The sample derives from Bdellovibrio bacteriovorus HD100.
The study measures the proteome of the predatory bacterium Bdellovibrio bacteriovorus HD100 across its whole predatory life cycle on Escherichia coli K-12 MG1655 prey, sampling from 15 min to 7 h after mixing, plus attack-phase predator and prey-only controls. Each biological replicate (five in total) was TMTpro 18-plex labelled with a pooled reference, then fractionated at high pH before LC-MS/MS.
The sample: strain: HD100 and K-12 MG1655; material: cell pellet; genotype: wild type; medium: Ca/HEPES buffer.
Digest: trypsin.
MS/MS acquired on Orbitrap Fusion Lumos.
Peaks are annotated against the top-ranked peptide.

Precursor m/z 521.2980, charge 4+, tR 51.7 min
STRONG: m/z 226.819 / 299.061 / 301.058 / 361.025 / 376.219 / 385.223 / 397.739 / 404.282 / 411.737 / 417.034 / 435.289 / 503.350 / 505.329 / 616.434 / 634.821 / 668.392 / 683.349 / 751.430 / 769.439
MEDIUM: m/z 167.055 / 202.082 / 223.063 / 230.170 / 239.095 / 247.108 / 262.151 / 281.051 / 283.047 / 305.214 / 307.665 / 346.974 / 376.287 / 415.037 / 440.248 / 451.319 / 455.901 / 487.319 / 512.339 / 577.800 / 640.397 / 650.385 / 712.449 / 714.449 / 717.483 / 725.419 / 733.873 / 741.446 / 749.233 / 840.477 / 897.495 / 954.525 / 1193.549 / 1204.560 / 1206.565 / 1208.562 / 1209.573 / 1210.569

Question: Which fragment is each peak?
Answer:
m/z 262.151: y2+
m/z 577.800: y7++
m/z 634.821: y8++
m/z 683.349: y9++
m/z 455.901: y9+++
m/z 733.873: y10++
m/z 404.282: b1+
m/z 503.350: b2+
m/z 616.434: b3+
m/z 717.483: b4+
m/z 954.525: b12++
m/z 376.287: a1+
m/z 305.214: whole tag

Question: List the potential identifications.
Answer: [TMTpro]-VVLTPNDDTK[TMTpro]ESR, confident